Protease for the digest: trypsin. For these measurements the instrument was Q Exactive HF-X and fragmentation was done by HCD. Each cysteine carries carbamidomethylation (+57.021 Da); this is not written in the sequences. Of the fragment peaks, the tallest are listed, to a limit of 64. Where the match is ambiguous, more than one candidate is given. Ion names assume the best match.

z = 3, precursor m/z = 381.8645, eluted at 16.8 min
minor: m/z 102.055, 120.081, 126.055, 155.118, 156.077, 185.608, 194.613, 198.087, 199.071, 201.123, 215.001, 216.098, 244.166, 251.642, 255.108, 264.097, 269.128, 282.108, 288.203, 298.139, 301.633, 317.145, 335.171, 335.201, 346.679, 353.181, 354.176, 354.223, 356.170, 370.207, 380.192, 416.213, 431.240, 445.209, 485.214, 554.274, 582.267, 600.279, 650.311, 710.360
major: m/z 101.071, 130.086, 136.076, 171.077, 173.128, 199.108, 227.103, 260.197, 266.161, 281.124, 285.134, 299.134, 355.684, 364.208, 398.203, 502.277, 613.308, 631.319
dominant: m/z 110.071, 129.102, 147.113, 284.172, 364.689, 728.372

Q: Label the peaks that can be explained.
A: 364.689: y6(2+) | 147.113: y1 | 129.102: y1-H2O | 728.372: y6 | 284.172: y2 | 110.071: Imm-H | 398.203: b4-H2O | 502.277: y4 | 173.128: internal TV-CO | 631.319: y5 | 130.086: y1-NH3 | 299.134: b3-H2O | 266.161: y2-H2O | 227.103: internal PE | 199.108: internal PE-CO | 285.134: internal FH | 613.308: y5-H2O | 355.684: y6-H2O(2+) | 101.071: a1 | 356.170: internal AFH | 102.055: Imm-E | 431.240: y3 | 582.267: internal PEAFH | 120.081: Imm-F | 416.213: b4 | 198.087: b2-H2O | 485.214: internal EAFH | 216.098: b2 | 317.145: b3 | 298.139: internal PEA | 201.123: internal TV | 251.642: y4(2+) | 445.209: internal PEAF | 199.071: b2-NH3 | 710.360: y6-H2O

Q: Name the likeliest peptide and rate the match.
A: QSTVPEAFHK, 99%

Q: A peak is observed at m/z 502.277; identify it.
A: m/z 502.277 is y4: the last 4 residues (AFHK), charge 1+.